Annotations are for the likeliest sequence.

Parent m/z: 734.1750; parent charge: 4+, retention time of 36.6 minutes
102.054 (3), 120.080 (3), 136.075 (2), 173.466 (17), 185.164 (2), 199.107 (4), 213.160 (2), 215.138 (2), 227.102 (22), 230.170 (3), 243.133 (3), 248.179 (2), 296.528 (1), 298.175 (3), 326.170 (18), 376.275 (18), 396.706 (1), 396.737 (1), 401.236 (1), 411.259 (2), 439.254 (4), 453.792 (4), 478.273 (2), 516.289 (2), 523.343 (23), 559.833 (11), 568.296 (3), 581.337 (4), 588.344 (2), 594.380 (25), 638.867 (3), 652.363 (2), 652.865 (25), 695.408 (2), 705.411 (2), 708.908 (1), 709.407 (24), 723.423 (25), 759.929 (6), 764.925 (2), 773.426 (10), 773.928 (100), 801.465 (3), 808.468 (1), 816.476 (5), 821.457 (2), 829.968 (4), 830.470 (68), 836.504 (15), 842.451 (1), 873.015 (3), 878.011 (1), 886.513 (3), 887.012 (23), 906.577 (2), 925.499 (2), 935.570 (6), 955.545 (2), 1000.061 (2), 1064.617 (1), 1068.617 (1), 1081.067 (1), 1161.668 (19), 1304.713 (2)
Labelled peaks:
102.054 → immonium E
120.080 → immonium F
185.164 → internal-VI-CO
199.107 → internal-TP
213.160 → internal-VI
215.138 → internal-EL-CO
227.102 → internal-PE
230.170 → intact tag
243.133 → internal-EL
326.170 → internal-PEV
376.275 → y1
439.254 → internal-IPEV
453.792 → b4^2+
523.343 → y2
559.833 → b6^2+
568.296 → internal-PEVIE
581.337 → y8^2+
588.344 → b7^2+
594.380 → y3
652.865 → b8^2+
705.411 → y4-H2O
709.407 → b9^2+
723.423 → y4
764.925 → b10-H2O^2+
773.928 → b10^2+
821.457 → b11-H2O^2+
830.470 → b11^2+
836.504 → y5
878.011 → b12-H2O^2+
887.012 → b12^2+
906.577 → b4
935.570 → y6
1000.061 → b14^2+
1064.617 → y7
1161.668 → y8
1304.713 → b8
Top candidate: [TMT6plex]-K[TMT6plex]AFTPDGELELIPEVIEAFK[TMT6plex] 0.99
Chemical formula: C129[13C]12H224N25[15N]3O38; Monoisotopic mass: 2932.6770 Da; Intensity explained: 85%; Bonds covered: 15 of 19; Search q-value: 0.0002; Source protein: protein-histidine N-methyltransferase (CTHT_0060940, G0SF63); Location: 223-242; Taxon: Chaetomium thermophilum; Order not fixed by the main ion series: K1-T4, P5-D6

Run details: The sample was taken from Thermochaetoides thermophila. The sample: strain: CGMCC 3.17990; material: mycelium; medium: CCM medium; time: 3 days growth; temperature: 30, 50 and 55 °C mixed in one TMT set; fraction: 3. Proteins were cut into peptides with trypsin. For these measurements the instrument was Q Exactive Plus and fragmentation was done by HCD.